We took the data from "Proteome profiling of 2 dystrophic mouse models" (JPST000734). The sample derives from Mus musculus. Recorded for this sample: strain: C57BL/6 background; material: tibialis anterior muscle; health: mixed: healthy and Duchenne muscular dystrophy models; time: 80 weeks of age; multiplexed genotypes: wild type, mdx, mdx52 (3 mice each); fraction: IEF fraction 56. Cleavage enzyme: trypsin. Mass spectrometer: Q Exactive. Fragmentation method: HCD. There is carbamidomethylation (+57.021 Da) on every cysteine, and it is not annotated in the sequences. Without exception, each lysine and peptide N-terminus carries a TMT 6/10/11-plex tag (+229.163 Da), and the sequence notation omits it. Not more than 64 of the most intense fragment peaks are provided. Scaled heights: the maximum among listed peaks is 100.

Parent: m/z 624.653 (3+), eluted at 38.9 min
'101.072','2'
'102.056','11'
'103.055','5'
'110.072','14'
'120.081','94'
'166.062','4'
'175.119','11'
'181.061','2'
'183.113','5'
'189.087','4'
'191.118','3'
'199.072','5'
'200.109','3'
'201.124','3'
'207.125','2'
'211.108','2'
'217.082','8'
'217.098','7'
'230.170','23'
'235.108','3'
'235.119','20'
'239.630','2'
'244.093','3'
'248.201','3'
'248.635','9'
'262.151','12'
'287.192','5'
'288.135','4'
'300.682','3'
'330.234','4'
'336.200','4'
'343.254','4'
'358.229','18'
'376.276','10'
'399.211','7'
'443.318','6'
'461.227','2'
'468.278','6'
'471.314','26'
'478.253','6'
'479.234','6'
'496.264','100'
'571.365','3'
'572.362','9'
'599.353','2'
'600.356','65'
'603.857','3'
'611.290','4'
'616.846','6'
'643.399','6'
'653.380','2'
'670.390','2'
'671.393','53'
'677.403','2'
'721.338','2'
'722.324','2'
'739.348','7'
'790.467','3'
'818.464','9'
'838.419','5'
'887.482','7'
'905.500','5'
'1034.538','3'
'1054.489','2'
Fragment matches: {"496.264": "y4", "120.081": "imm(F)", "600.356": "b4", "671.393": "b5", "471.314": "b3", "230.170": "whole tag", "235.119": "int. PH", "358.229": "b2", "110.072": "imm(H)", "262.151": "y2", "175.119": "y1", "102.056": "imm(E)", "572.362": "a4", "248.635": "y4^2", "818.464": "b6", "217.082": "int. SE", "217.098": "int. FS-H2O", "887.482": "b7-H2O", "399.211": "y3", "739.348": "y6", "478.253": "y4-H2O", "479.234": "y4-NH3", "643.399": "a5", "443.318": "a3", "838.419": "y7", "287.192": "b1", "905.500": "b7", "199.072": "int. SE-H2O", "330.234": "a2", "611.290": "y5", "189.087": "int. SE-CO", "1034.538": "b8", "235.108": "int. FS", "790.467": "a6", "244.093": "int. QD", "200.109": "y3^2", "1054.489": "y9", "207.125": "int. PH-CO", "722.324": "y6-NH3", "653.380": "b5-H2O", "721.338": "y6-H2O", "101.072": "imm(Q)", "239.630": "y4-H2O^2"}
Peptide call: GALEAFSEVQDPHSR
Match probability: 99%
Calculated monoisotopic mass: 1870.9376 Da; Bond coverage: 14 of 14; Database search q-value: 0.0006; Protein: Neutrophil cytosol factor 2 (Ncf2, O70145); Residues: 24-38; Species: Mus musculus